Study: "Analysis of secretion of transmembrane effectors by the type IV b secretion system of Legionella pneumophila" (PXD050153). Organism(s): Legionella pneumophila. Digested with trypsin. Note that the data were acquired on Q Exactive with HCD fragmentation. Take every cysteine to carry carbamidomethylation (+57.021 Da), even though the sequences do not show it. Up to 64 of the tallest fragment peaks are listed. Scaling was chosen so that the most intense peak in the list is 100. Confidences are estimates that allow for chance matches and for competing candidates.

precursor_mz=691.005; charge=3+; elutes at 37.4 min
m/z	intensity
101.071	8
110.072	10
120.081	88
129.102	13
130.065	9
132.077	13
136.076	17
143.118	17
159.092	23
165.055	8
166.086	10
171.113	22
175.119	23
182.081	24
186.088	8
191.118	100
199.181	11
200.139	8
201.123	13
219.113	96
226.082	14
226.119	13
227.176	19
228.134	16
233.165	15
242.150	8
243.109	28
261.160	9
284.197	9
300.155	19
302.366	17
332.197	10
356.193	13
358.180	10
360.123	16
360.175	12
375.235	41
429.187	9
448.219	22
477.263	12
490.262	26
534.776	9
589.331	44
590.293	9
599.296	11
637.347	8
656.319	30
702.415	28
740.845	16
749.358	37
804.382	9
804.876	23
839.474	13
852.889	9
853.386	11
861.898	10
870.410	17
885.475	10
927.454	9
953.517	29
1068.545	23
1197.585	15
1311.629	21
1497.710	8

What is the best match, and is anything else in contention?
- AFINQWNEDGGHIVDSLR, 99%

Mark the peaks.
101.071 immonium Q
110.072 immonium H
120.081 immonium F
159.092 immonium W
175.119 y1
191.118 a2
200.139 internal IN-CO
201.123 internal SL
219.113 b2
228.134 internal IN
233.165 internal FI-CO
243.109 internal NQ
261.160 internal FI
332.197 b3
356.193 internal INQ
375.235 y3
429.187 internal NQW
477.263 y9^2
490.262 y4
534.776 y10^2
589.331 y5
590.293 y11-H2O^2
599.296 y11^2
656.319 y12^2
702.415 y6
740.845 y13-NH3^2
749.358 y13^2
804.382 y14-H2O^2
804.876 y14-NH3^2
839.474 y7
861.898 y15-NH3^2
870.410 y15^2
953.517 y9
1068.545 y10
1197.585 y11
1311.629 y12
1497.710 y13

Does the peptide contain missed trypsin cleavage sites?
None were missed.

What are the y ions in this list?
y1, y3, y4, y5, y6, y7, y9, y10, y11, y12, y13 and y15.

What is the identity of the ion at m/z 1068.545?
That peak, m/z 1068.545, is y10: the last 10 residues (DGGHIVDSLR), charge 1+.